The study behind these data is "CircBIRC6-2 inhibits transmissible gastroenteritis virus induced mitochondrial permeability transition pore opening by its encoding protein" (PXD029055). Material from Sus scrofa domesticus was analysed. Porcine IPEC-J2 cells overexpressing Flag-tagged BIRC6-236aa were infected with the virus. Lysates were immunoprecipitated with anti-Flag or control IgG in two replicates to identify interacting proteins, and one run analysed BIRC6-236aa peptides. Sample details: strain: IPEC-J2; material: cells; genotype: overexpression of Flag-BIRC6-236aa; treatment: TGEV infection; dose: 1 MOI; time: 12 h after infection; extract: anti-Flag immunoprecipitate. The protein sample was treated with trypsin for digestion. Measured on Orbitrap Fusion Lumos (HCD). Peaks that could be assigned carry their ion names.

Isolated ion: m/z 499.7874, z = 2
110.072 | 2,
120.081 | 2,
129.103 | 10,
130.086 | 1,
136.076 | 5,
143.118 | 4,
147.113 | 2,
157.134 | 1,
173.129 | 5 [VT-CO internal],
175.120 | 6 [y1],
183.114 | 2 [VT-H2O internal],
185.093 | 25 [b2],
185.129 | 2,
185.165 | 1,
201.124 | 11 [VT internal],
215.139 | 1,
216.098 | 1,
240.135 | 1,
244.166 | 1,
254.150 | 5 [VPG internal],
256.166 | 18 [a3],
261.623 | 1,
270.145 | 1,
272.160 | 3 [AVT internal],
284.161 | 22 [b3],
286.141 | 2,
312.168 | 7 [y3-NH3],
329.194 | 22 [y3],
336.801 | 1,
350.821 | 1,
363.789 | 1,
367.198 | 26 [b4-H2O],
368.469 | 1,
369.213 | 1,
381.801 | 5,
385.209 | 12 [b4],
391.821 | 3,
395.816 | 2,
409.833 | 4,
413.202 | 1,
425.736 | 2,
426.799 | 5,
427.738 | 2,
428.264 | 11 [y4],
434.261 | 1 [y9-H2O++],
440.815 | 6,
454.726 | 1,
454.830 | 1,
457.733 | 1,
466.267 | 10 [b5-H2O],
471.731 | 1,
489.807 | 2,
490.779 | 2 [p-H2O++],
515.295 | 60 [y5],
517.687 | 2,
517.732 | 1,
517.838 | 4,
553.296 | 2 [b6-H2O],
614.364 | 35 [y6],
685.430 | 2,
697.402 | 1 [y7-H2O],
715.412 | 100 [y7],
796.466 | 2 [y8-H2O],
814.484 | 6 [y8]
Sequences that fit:
* [+42.0106]-AAVTVSVPGR [confident, 99%]
Mods: acetylation on the N-terminus
Molecular formula: C43H75N13O14
Theoretical neutral mass: 997.5556 Da
Intensity explained: 82%
Bond coverage: 7 of 9
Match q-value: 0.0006
Neutral mass: 997.560 Da
Order not fixed by the main ion series: A1-A2, P8-G9